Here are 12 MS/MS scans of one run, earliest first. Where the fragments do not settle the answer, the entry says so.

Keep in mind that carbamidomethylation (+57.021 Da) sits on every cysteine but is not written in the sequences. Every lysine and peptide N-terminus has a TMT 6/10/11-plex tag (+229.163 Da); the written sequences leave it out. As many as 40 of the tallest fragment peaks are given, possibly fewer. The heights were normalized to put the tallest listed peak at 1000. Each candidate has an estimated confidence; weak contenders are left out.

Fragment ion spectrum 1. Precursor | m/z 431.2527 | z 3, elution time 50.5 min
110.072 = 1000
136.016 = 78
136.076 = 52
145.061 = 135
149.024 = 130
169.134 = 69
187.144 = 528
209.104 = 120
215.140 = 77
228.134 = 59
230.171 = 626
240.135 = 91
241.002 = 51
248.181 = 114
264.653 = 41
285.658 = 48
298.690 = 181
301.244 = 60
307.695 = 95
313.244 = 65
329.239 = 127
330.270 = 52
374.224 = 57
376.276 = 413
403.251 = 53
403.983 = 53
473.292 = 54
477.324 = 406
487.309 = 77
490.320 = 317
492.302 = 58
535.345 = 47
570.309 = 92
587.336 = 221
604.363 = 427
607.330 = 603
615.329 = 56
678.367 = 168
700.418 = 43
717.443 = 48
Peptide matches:
1) VYDAHTK (prob. 99%)
What each peak is:
110.072 = 1000 (imm(H))
136.016 = 78 (n/a)
136.076 = 52 (imm(Y))
145.061 = 135 (n/a)
149.024 = 130 (n/a)
169.134 = 69 (n/a)
187.144 = 528 (n/a)
209.104 = 120 (internal AH)
215.140 = 77 (n/a)
228.134 = 59 (n/a)
230.171 = 626 (intact tag)
240.135 = 91 (n/a)
241.002 = 51 (n/a)
248.181 = 114 (n/a)
264.653 = 41 (n/a)
285.658 = 48 (n/a)
298.690 = 181 (y(3)-H2O 2+)
301.244 = 60 (a(1))
307.695 = 95 (y(3) 2+)
313.244 = 65 (n/a)
329.239 = 127 (b(1))
330.270 = 52 (n/a)
374.224 = 57 (n/a)
376.276 = 413 (y(1))
403.251 = 53 (n/a)
403.983 = 53 (n/a)
473.292 = 54 (n/a)
477.324 = 406 (y(2))
487.309 = 77 (n/a)
490.320 = 317 (n/a)
492.302 = 58 (b(2))
535.345 = 47 (n/a)
570.309 = 92 (n/a)
587.336 = 221 (n/a)
604.363 = 427 (n/a)
607.330 = 603 (b(3))
615.329 = 56 (n/a)
678.367 = 168 (b(4))
700.418 = 43 (n/a)
717.443 = 48 (n/a)

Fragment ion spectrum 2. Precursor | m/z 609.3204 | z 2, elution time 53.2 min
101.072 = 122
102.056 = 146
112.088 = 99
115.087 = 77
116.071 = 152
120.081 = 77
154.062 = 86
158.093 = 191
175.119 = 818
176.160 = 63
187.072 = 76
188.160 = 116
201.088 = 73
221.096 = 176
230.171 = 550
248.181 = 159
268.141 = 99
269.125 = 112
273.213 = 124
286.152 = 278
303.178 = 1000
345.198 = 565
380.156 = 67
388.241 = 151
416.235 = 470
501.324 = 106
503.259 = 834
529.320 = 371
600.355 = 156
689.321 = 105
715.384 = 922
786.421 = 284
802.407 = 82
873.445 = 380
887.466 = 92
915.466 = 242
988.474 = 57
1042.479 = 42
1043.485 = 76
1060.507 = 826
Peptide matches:
1) DAIADAEQR (prob. 99%)
What each peak is:
101.072 = 122 (imm(Q))
102.056 = 146 (imm(E))
112.088 = 99 (imm(R-NH3))
115.087 = 77 (n/a)
116.071 = 152 (n/a)
120.081 = 77 (n/a)
154.062 = 86 (n/a)
158.093 = 191 (y(1)-NH3)
175.119 = 818 (y(1))
176.160 = 63 (n/a)
187.072 = 76 (internal AD)
188.160 = 116 (n/a)
201.088 = 73 (internal AE)
221.096 = 176 (n/a)
230.171 = 550 (intact tag)
248.181 = 159 (n/a)
268.141 = 99 (n/a)
269.125 = 112 (n/a)
273.213 = 124 (n/a)
286.152 = 278 (y(2)-NH3)
303.178 = 1000 (y(2))
345.198 = 565 (b(1))
380.156 = 67 (n/a)
388.241 = 151 (a(2))
416.235 = 470 (b(2))
501.324 = 106 (a(3))
503.259 = 834 (y(4))
529.320 = 371 (b(3))
600.355 = 156 (b(4))
689.321 = 105 (y(6))
715.384 = 922 (b(5))
786.421 = 284 (b(6))
802.407 = 82 (y(7))
873.445 = 380 (y(8))
887.466 = 92 (a(7))
915.466 = 242 (b(7))
988.474 = 57 (n/a)
1042.479 = 42 (n/a)
1043.485 = 76 (n/a)
1060.507 = 826 (n/a)

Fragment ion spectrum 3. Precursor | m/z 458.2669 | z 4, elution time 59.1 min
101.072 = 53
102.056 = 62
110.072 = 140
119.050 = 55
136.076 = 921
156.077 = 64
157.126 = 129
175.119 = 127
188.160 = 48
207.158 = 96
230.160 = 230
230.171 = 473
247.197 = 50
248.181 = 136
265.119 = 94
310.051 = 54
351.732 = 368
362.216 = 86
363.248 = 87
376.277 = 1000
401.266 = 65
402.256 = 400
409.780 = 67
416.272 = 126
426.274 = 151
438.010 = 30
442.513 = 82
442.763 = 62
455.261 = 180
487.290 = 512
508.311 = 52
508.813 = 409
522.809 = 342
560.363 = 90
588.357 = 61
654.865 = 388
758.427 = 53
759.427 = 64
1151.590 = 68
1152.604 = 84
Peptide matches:
1) KDVDGAFM[Oxidation]NK via the M+2 peak (prob. 95%)
What each peak is:
101.072 = 53 (n/a)
102.056 = 62 (n/a)
110.072 = 140 (n/a)
119.050 = 55 (n/a)
136.076 = 921 (n/a)
156.077 = 64 (n/a)
157.126 = 129 (n/a)
175.119 = 127 (n/a)
188.160 = 48 (n/a)
207.158 = 96 (n/a)
230.160 = 230 (n/a)
230.171 = 473 (intact tag)
247.197 = 50 (n/a)
248.181 = 136 (n/a)
265.119 = 94 (n/a)
310.051 = 54 (n/a)
351.732 = 368 (b(2) 2+)
362.216 = 86 (n/a)
363.248 = 87 (n/a)
376.277 = 1000 (y(1))
401.266 = 65 (b(3) 2+)
402.256 = 400 (n/a)
409.780 = 67 (n/a)
416.272 = 126 (n/a)
426.274 = 151 (n/a)
438.010 = 30 (n/a)
442.513 = 82 (n/a)
442.763 = 62 (n/a)
455.261 = 180 (n/a)
487.290 = 512 (b(5) 2+)
508.311 = 52 (n/a)
508.813 = 409 (n/a)
522.809 = 342 (b(6) 2+)
560.363 = 90 (n/a)
588.357 = 61 (n/a)
654.865 = 388 (n/a)
758.427 = 53 (n/a)
759.427 = 64 (n/a)
1151.590 = 68 (n/a)
1152.604 = 84 (n/a)

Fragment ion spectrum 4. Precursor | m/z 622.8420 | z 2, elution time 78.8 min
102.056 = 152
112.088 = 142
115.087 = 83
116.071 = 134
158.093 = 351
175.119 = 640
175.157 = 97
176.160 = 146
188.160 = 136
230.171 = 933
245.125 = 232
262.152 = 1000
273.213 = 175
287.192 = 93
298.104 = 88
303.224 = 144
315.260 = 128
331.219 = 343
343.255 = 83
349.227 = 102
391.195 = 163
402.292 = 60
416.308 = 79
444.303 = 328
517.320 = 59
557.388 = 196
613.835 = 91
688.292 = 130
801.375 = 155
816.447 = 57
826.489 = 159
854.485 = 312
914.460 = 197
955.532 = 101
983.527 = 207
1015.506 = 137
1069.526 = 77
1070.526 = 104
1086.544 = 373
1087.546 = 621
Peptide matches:
1) TLLE[Dehydrated]GEESR (prob. 45%)
2) TLLEGE[Dehydrated]ESR (prob. 45%)
The peaks do not settle the modification site.
What each peak is under the best match:
102.056 = 152 (imm(E))
112.088 = 142 (imm(R-NH3))
115.087 = 83 (n/a)
116.071 = 134 (n/a)
158.093 = 351 (y(1)-NH3)
175.119 = 640 (y(1))
175.157 = 97 (n/a)
176.160 = 146 (n/a)
188.160 = 136 (n/a)
230.171 = 933 (intact tag)
245.125 = 232 (y(2)-NH3)
262.152 = 1000 (y(2))
273.213 = 175 (n/a)
287.192 = 93 (n/a)
298.104 = 88 (internal E[Dehydrated]GE)
303.224 = 144 (a(1))
315.260 = 128 (n/a)
331.219 = 343 (b(1))
343.255 = 83 (n/a)
349.227 = 102 (n/a)
391.195 = 163 (y(3))
402.292 = 60 (n/a)
416.308 = 79 (a(2))
444.303 = 328 (b(2))
517.320 = 59 (n/a)
557.388 = 196 (b(3))
613.835 = 91 (p-H2O 2+)
688.292 = 130 (y(6))
801.375 = 155 (y(7))
816.447 = 57 (n/a)
826.489 = 159 (a(6))
854.485 = 312 (b(6))
914.460 = 197 (y(8))
955.532 = 101 (a(7))
983.527 = 207 (b(7))
1015.506 = 137 (n/a)
1069.526 = 77 (n/a)
1070.526 = 104 (n/a)
1086.544 = 373 (n/a)
1087.546 = 621 (n/a)

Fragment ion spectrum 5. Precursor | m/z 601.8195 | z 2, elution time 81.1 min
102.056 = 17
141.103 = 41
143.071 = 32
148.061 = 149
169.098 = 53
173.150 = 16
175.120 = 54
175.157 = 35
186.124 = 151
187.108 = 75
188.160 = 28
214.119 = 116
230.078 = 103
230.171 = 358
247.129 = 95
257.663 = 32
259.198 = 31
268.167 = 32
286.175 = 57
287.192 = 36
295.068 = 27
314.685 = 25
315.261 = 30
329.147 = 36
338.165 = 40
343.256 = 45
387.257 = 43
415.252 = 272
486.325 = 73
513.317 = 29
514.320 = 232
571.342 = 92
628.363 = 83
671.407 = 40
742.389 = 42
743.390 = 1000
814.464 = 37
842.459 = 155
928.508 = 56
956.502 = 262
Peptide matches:
1) GQVGGDVNVE (prob. 99%)
What each peak is:
102.056 = 17 (imm(E))
141.103 = 41 (n/a)
143.071 = 32 (n/a)
148.061 = 149 (y(1))
169.098 = 53 (n/a)
173.150 = 16 (n/a)
175.120 = 54 (n/a)
175.157 = 35 (n/a)
186.124 = 151 (internal VN-CO)
187.108 = 75 (n/a)
188.160 = 28 (n/a)
214.119 = 116 (internal VN)
230.078 = 103 (internal GGD)
230.171 = 358 (intact tag)
247.129 = 95 (y(2))
257.663 = 32 (n/a)
259.198 = 31 (a(1))
268.167 = 32 (n/a)
286.175 = 57 (n/a)
287.192 = 36 (b(1))
295.068 = 27 (n/a)
314.685 = 25 (n/a)
315.261 = 30 (n/a)
329.147 = 36 (internal DVN)
338.165 = 40 (n/a)
343.256 = 45 (n/a)
387.257 = 43 (a(2))
415.252 = 272 (b(2))
486.325 = 73 (a(3))
513.317 = 29 (n/a)
514.320 = 232 (b(3))
571.342 = 92 (b(4))
628.363 = 83 (b(5))
671.407 = 40 (n/a)
742.389 = 42 (n/a)
743.390 = 1000 (b(6))
814.464 = 37 (a(7))
842.459 = 155 (b(7))
928.508 = 56 (a(8))
956.502 = 262 (b(8))

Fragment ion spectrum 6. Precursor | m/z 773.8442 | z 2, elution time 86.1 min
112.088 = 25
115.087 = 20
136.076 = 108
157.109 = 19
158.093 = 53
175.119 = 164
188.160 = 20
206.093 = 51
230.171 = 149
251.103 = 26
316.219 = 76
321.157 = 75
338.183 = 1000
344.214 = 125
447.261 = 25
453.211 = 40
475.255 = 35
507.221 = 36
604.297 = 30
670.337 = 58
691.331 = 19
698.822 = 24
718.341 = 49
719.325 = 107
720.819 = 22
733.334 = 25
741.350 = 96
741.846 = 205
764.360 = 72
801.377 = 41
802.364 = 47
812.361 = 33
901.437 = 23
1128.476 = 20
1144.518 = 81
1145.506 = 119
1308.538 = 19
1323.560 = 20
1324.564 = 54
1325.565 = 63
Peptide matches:
1) NMQ[Deamidated]DM[Oxidation]VEDYR (prob. 95%)
What each peak is:
112.088 = 25 (imm(R-NH3))
115.087 = 20 (n/a)
136.076 = 108 (imm(Y))
157.109 = 19 (y(1)-H2O)
158.093 = 53 (y(1)-NH3)
175.119 = 164 (y(1))
188.160 = 20 (n/a)
206.093 = 51 (n/a)
230.171 = 149 (intact tag)
251.103 = 26 (n/a)
316.219 = 76 (a(1))
321.157 = 75 (y(2)-NH3)
338.183 = 1000 (y(2))
344.214 = 125 (b(1))
447.261 = 25 (a(2))
453.211 = 40 (y(3))
475.255 = 35 (b(2))
507.221 = 36 (n/a)
604.297 = 30 (b(3))
670.337 = 58 (n/a)
691.331 = 19 (a(4))
698.822 = 24 (n/a)
718.341 = 49 (n/a)
719.325 = 107 (b(4))
720.819 = 22 (n/a)
733.334 = 25 (n/a)
741.350 = 96 (n/a)
741.846 = 205 (p-CH4SO 2+)
764.360 = 72 (y(6)-CH4SO)
801.377 = 41 (n/a)
802.364 = 47 (b(5)-CH4SO)
812.361 = 33 (n/a)
901.437 = 23 (b(6)-CH4SO)
1128.476 = 20 (n/a)
1144.518 = 81 (n/a)
1145.506 = 119 (b(8)-CH4SO)
1308.538 = 19 (n/a)
1323.560 = 20 (n/a)
1324.564 = 54 (n/a)
1325.565 = 63 (n/a)

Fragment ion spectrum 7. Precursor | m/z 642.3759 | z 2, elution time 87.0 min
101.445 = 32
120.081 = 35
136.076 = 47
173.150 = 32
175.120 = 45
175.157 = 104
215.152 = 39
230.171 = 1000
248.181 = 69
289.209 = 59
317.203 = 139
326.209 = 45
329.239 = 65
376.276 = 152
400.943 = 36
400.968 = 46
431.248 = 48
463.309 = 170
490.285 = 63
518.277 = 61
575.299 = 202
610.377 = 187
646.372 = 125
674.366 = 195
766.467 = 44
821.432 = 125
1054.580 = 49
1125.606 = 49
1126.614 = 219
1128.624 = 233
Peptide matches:
1) SNSGVFSK (prob. 99%)
What each peak is:
101.445 = 32 (n/a)
120.081 = 35 (imm(F))
136.076 = 47 (n/a)
173.150 = 32 (n/a)
175.120 = 45 (n/a)
175.157 = 104 (n/a)
215.152 = 39 (n/a)
230.171 = 1000 (intact tag)
248.181 = 69 (n/a)
289.209 = 59 (a(1))
317.203 = 139 (b(1))
326.209 = 45 (n/a)
329.239 = 65 (n/a)
376.276 = 152 (y(1))
400.943 = 36 (n/a)
400.968 = 46 (n/a)
431.248 = 48 (b(2))
463.309 = 170 (y(2))
490.285 = 63 (a(3))
518.277 = 61 (b(3))
575.299 = 202 (b(4))
610.377 = 187 (y(3))
646.372 = 125 (a(5))
674.366 = 195 (b(5))
766.467 = 44 (y(5))
821.432 = 125 (b(6))
1054.580 = 49 (n/a)
1125.606 = 49 (n/a)
1126.614 = 219 (n/a)
1128.624 = 233 (n/a)

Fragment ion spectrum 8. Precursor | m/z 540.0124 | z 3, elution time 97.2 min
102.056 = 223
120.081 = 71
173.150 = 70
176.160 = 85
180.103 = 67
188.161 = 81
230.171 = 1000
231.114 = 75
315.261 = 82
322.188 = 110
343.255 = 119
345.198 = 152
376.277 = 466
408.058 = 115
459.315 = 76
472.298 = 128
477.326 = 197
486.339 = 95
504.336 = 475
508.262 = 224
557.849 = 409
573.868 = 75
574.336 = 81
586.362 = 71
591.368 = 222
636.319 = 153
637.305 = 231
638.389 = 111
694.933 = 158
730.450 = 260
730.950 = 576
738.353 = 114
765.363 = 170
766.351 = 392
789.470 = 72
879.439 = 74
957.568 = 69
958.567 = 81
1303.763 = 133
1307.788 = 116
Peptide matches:
1) LEKGLDGAK (prob. 99%)
What each peak is:
102.056 = 223 (imm(E))
120.081 = 71 (n/a)
173.150 = 70 (n/a)
176.160 = 85 (n/a)
180.103 = 67 (n/a)
188.161 = 81 (n/a)
230.171 = 1000 (intact tag)
231.114 = 75 (n/a)
315.261 = 82 (a(1))
322.188 = 110 (n/a)
343.255 = 119 (b(1))
345.198 = 152 (n/a)
376.277 = 466 (y(1))
408.058 = 115 (n/a)
459.315 = 76 (n/a)
472.298 = 128 (b(2))
477.326 = 197 (n/a)
486.339 = 95 (n/a)
504.336 = 475 (y(3))
508.262 = 224 (n/a)
557.849 = 409 (b(6) 2+)
573.868 = 75 (y(7) 2+)
574.336 = 81 (n/a)
586.362 = 71 (b(7) 2+)
591.368 = 222 (n/a)
636.319 = 153 (n/a)
637.305 = 231 (n/a)
638.389 = 111 (y(8) 2+)
694.933 = 158 (n/a)
730.450 = 260 (n/a)
730.950 = 576 (n/a)
738.353 = 114 (n/a)
765.363 = 170 (n/a)
766.351 = 392 (n/a)
789.470 = 72 (y(6))
879.439 = 74 (n/a)
957.568 = 69 (n/a)
958.567 = 81 (n/a)
1303.763 = 133 (n/a)
1307.788 = 116 (n/a)

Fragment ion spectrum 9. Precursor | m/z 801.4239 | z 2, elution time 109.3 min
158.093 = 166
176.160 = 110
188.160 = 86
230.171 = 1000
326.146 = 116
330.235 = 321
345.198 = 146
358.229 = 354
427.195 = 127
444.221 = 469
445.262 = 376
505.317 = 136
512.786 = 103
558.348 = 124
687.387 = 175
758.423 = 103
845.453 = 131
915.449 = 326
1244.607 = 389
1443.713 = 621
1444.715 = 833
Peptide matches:
1) QSLEASLAETE[Dehydrated]GR (prob. 50%)
2) QSLEASLAET[Dehydrated]EGR (prob. 35%)
The peaks do not settle the modification site.
What each peak is under the best match:
158.093 = 166 (y(1)-NH3)
176.160 = 110 (n/a)
188.160 = 86 (n/a)
230.171 = 1000 (intact tag)
326.146 = 116 (y(3)-NH3)
330.235 = 321 (a(1))
345.198 = 146 (n/a)
358.229 = 354 (b(1))
427.195 = 127 (y(4)-NH3)
444.221 = 469 (y(4))
445.262 = 376 (b(2))
505.317 = 136 (n/a)
512.786 = 103 (n/a)
558.348 = 124 (b(3))
687.387 = 175 (b(4))
758.423 = 103 (b(5))
845.453 = 131 (b(6))
915.449 = 326 (y(9))
1244.607 = 389 (y(12))
1443.713 = 621 (n/a)
1444.715 = 833 (n/a)

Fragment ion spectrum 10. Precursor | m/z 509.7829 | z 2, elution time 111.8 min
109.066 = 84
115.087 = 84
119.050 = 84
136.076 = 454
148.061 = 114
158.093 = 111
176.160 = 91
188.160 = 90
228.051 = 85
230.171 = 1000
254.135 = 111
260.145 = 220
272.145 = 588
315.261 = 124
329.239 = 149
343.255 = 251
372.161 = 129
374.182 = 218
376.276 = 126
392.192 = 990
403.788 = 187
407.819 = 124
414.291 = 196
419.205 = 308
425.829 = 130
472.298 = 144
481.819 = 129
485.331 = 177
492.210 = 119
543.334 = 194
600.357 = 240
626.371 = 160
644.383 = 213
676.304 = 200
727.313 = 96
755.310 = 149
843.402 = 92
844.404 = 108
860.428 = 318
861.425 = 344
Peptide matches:
1) LAADD[Dehydrated]FR (prob. 85%)
What each peak is:
109.066 = 84 (n/a)
115.087 = 84 (n/a)
119.050 = 84 (n/a)
136.076 = 454 (n/a)
148.061 = 114 (n/a)
158.093 = 111 (y(1)-NH3)
176.160 = 91 (n/a)
188.160 = 90 (n/a)
228.051 = 85 (n/a)
230.171 = 1000 (intact tag)
254.135 = 111 (n/a)
260.145 = 220 (n/a)
272.145 = 588 (n/a)
315.261 = 124 (a(1))
329.239 = 149 (n/a)
343.255 = 251 (b(1))
372.161 = 129 (n/a)
374.182 = 218 (n/a)
376.276 = 126 (n/a)
392.192 = 990 (n/a)
403.788 = 187 (n/a)
407.819 = 124 (n/a)
414.291 = 196 (b(2))
419.205 = 308 (y(3))
425.829 = 130 (n/a)
472.298 = 144 (n/a)
481.819 = 129 (n/a)
485.331 = 177 (b(3))
492.210 = 119 (n/a)
543.334 = 194 (n/a)
600.357 = 240 (b(4))
626.371 = 160 (n/a)
644.383 = 213 (n/a)
676.304 = 200 (y(6))
727.313 = 96 (n/a)
755.310 = 149 (n/a)
843.402 = 92 (n/a)
844.404 = 108 (n/a)
860.428 = 318 (n/a)
861.425 = 344 (n/a)

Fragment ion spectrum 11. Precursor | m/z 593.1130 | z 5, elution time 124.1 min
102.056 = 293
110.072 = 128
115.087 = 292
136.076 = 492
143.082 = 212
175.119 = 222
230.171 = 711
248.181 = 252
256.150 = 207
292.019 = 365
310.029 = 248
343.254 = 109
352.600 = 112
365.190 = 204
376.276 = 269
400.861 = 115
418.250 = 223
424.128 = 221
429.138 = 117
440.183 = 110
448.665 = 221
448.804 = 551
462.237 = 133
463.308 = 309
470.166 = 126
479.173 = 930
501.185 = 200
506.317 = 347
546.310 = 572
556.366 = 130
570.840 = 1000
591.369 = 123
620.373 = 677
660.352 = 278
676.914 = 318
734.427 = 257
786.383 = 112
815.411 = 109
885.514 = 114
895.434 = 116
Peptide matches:
1) TSQNSELNNM[Oxidation]QDLVEDYKK via the M+2 peak (prob. 40%)
2) TSQNSELN[Deamidated]NM[Oxidation]QDLVEDYKK via the M+1 peak (prob. 30%)
3) TSQNSELNN[Deamidated]M[Oxidation]QDLVEDYKK via the M+1 peak (prob. 20%)
4) TSQNSELNNM[Oxidation]Q[Deamidated]DLVEDYKK via the M+1 peak (prob. 5%)
The extra dalton could be deamidation or an isotope peak.
What each peak is under the best match:
102.056 = 293 (imm(E))
110.072 = 128 (n/a)
115.087 = 292 (n/a)
136.076 = 492 (imm(Y))
143.082 = 212 (n/a)
175.119 = 222 (n/a)
230.171 = 711 (intact tag)
248.181 = 252 (n/a)
256.150 = 207 (n/a)
292.019 = 365 (n/a)
310.029 = 248 (n/a)
343.254 = 109 (n/a)
352.600 = 112 (n/a)
365.190 = 204 (n/a)
376.276 = 269 (y(1))
400.861 = 115 (n/a)
418.250 = 223 (b(2))
424.128 = 221 (n/a)
429.138 = 117 (n/a)
440.183 = 110 (n/a)
448.665 = 221 (n/a)
448.804 = 551 (y(3) 2+)
462.237 = 133 (n/a)
463.308 = 309 (n/a)
470.166 = 126 (n/a)
479.173 = 930 (n/a)
501.185 = 200 (n/a)
506.317 = 347 (y(4) 2+)
546.310 = 572 (b(3))
556.366 = 130 (n/a)
570.840 = 1000 (y(5) 2+)
591.369 = 123 (n/a)
620.373 = 677 (y(6) 2+)
660.352 = 278 (b(4))
676.914 = 318 (y(7) 2+)
734.427 = 257 (y(8) 2+)
786.383 = 112 (n/a)
815.411 = 109 (n/a)
885.514 = 114 (n/a)
895.434 = 116 (n/a)

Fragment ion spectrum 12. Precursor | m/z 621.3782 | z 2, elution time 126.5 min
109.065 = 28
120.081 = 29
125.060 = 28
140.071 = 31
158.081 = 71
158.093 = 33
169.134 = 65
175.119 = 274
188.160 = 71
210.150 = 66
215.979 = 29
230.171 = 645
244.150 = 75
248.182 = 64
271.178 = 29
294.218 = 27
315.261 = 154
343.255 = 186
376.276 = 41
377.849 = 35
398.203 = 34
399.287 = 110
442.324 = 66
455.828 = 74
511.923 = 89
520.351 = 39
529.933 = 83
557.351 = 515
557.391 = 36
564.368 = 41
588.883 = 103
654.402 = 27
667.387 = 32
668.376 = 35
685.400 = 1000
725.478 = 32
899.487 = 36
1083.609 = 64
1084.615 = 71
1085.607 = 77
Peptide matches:
1) IVDPVSNLR (prob. 99%)
What each peak is:
109.065 = 28 (n/a)
120.081 = 29 (n/a)
125.060 = 28 (n/a)
140.071 = 31 (n/a)
158.081 = 71 (n/a)
158.093 = 33 (y(1)-NH3)
169.134 = 65 (n/a)
175.119 = 274 (y(1))
188.160 = 71 (n/a)
210.150 = 66 (n/a)
215.979 = 29 (n/a)
230.171 = 645 (intact tag)
244.150 = 75 (n/a)
248.182 = 64 (n/a)
271.178 = 29 (y(2)-NH3)
294.218 = 27 (n/a)
315.261 = 154 (a(1))
343.255 = 186 (b(1))
376.276 = 41 (n/a)
377.849 = 35 (n/a)
398.203 = 34 (internal PVSN)
399.287 = 110 (n/a)
442.324 = 66 (b(2))
455.828 = 74 (n/a)
511.923 = 89 (n/a)
520.351 = 39 (n/a)
529.933 = 83 (n/a)
557.351 = 515 (b(3))
557.391 = 36 (n/a)
564.368 = 41 (n/a)
588.883 = 103 (n/a)
654.402 = 27 (b(4))
667.387 = 32 (y(6)-H2O)
668.376 = 35 (y(6)-NH3)
685.400 = 1000 (y(6))
725.478 = 32 (n/a)
899.487 = 36 (n/a)
1083.609 = 64 (n/a)
1084.615 = 71 (n/a)
1085.607 = 77 (n/a)

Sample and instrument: The sample analysed here came from Mus musculus. Sample details: material: pancreatic islets; extract: acyl-RAC palmitoylated protein enrichment. Protease for the digest: trypsin. The peptides were measured on Q Exactive HF.